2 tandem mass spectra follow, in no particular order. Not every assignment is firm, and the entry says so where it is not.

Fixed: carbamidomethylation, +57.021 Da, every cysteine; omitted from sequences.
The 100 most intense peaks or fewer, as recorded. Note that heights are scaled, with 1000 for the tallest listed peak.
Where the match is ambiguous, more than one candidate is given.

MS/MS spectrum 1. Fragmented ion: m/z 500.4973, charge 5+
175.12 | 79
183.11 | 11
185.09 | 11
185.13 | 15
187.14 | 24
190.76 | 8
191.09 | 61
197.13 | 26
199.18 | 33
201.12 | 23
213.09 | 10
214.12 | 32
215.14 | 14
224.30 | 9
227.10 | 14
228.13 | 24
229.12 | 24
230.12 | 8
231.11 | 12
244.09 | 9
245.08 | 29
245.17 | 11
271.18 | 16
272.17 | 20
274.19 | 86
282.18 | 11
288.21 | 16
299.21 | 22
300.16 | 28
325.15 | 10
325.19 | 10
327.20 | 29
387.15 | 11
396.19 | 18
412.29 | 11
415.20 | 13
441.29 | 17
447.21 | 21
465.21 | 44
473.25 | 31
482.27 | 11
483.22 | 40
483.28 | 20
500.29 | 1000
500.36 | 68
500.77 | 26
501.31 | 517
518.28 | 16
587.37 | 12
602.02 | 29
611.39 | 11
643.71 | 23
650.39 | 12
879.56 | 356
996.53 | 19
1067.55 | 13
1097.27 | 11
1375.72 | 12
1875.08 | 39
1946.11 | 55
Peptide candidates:
1. GGVILIAATNRPDILDPALLRPGR: 90%
Interpreted peaks:
175.12 y1 +R
879.56 y8
602.02 y16 3+
1875.08 y17 +A
1946.11 y18 +A
214.12 b3 +GGV
327.20 b4 +I
299.21 a4
282.18 internal PAL

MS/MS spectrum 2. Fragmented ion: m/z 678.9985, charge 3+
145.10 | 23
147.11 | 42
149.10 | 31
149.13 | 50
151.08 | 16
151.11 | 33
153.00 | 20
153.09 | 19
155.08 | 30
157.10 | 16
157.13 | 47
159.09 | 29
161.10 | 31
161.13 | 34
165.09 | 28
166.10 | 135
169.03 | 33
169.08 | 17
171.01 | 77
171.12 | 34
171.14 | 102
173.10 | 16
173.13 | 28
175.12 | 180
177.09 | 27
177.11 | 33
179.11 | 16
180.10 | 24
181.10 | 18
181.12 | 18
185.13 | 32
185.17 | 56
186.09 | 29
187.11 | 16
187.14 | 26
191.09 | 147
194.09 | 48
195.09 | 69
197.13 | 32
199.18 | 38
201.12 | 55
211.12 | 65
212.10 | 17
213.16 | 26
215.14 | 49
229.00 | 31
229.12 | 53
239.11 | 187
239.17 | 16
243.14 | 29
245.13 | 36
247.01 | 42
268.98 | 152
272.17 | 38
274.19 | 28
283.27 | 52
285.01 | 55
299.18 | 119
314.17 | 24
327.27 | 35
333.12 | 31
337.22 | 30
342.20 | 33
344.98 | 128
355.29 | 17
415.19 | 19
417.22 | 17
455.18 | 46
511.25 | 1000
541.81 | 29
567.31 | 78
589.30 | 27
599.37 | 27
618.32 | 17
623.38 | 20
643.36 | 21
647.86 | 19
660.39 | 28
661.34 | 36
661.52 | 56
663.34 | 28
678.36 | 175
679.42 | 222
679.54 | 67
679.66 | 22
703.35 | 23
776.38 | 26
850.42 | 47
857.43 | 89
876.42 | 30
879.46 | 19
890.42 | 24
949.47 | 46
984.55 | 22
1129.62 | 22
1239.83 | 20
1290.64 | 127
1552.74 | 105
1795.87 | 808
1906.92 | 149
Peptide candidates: no confident match

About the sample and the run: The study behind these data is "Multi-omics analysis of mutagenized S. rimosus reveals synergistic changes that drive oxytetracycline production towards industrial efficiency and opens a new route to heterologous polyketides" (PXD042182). organism=Streptomyces rimosus subsp. rimosus. Cleaved with trypsin. Acquisition instrument: Q Exactive HF. The software merged each recognised isotope cluster into one peak at charge 1.